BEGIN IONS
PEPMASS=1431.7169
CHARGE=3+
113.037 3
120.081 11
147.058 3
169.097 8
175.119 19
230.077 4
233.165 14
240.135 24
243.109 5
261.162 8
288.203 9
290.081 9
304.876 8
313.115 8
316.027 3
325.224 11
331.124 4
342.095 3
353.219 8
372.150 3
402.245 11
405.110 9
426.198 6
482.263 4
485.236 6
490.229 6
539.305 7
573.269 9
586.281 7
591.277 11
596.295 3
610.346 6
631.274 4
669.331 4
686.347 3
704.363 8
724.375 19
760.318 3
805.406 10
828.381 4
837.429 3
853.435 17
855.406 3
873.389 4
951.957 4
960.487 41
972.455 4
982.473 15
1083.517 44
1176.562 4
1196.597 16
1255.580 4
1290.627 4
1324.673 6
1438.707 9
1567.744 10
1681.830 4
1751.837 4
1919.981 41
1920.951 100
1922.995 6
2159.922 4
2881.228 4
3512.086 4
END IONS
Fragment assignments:
175.119 → y1+
288.203 → y2+
402.245 → y3+
539.305 → y4+
610.346 → y5+
724.375 → y6+
853.435 → y7+
982.473 → y8+
1083.517 → y9+
1196.597 → y10+
1324.673 → y11+
1438.707 → y12+
1567.744 → y13+
1751.837 → y15+
1919.981 → y17+
960.487 → y17++
261.162 → b2+
490.229 → b4+
591.277 → b5+
704.363 → b6+
805.406 → b7+
1176.562 → b10+
951.957 → y17-NH3++
573.269 → b5-H2O+
686.347 → b6-H2O+
233.165 → a2+
169.097 → PA internal
230.077 → ND internal
240.135 → PAA internal
243.109 → NQ internal
290.081 → DC[+71.0371] internal
313.115 → NDT-H2O internal
331.124 → NDT internal
353.219 → PAAI internal
372.150 → NQE internal
405.110 → DC[+71.0371]D internal
482.263 → PAAIE internal
485.236 → NQEL internal
120.081 → Imm-F
Interpretation: LFNDTITNQELLELDC[+71.0371]DILVPAAIENQITEENAHNIR - 0.90
Protein match: Cryptic catabolic NAD-specific glutamate dehydrogenase GudB (gudB, P50735)
Precursor neutral mass: 4292.129 Da

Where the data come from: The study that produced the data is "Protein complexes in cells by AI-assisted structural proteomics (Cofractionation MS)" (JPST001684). Source organism: Bacillus subtilis subsp. subtilis str. 168. Sample details: strain: 168. Digested with trypsin. Acquisition was done on Q Exactive.